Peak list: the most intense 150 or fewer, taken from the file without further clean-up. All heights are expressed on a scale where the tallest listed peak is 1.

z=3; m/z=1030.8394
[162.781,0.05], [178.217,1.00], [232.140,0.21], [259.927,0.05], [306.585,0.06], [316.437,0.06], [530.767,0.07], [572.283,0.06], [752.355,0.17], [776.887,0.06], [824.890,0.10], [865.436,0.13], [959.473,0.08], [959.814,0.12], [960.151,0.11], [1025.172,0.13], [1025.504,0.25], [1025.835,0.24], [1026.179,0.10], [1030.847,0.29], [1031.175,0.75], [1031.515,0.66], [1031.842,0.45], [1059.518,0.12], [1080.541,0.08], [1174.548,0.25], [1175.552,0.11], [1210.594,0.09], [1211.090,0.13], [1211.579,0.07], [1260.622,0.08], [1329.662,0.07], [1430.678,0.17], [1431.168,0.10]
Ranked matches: {"VDDK[GG]VNFHFILFNNVDGHLYELDGR": "fairly confident"}
Mods: a diglycine remnant of ubiquitin on K4
Molecular formula: C140H204N38O42
Error: -1.0 ppm
Share of listed intensity explained: 69%
Bonds covered: 9 of 24
Source protein: Ubiquitin carboxyl-terminal hydrolase isozyme L1 (UCHL1, P09936)
Protein positions: 154-178
Measured neutral mass: 3089.496 Da
Stretches of unproven order: V1-D2, D3-V5, N6-I10, F12-V15, G17-H18, Y20-D23, G24-R25
Ion assignments: p+++ 13C at 1031.175 | p+++ 13C2 at 1031.515 | p+++ 13C3 at 1031.842 | p+++ at 1030.847 | y(10) at 1174.548 | p-NH3+++ 13C at 1025.504 | p-NH3+++ 13C2 at 1025.835 | y(2) at 232.140 | y(6) at 752.355 | y(20)++ 13C at 1211.090 | p-NH3+++ at 1025.172 | y(7) at 865.436 | y(9) at 1059.518 | y(23)+++ 13C at 959.814 | y(23)+++ 13C2 at 960.151 | y(10) 13C at 1175.552 | y(14)++ at 824.890 | y(20)++ at 1210.594 | y(23)+++ at 959.473 | b(10) at 1329.662

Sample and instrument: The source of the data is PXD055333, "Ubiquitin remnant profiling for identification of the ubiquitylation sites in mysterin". Sample from Homo sapiens. Experimental condition: strain: HEK293T; material: cells; genotype: mysterin ATPase mutant (K2426A/K2775A) overexpression; extract: K-ε-GG ubiquitin remnant peptide enrichment. Digested with trypsin. The instrument in this experiment was Orbitrap Fusion Lumos; ions were fragmented by HCD.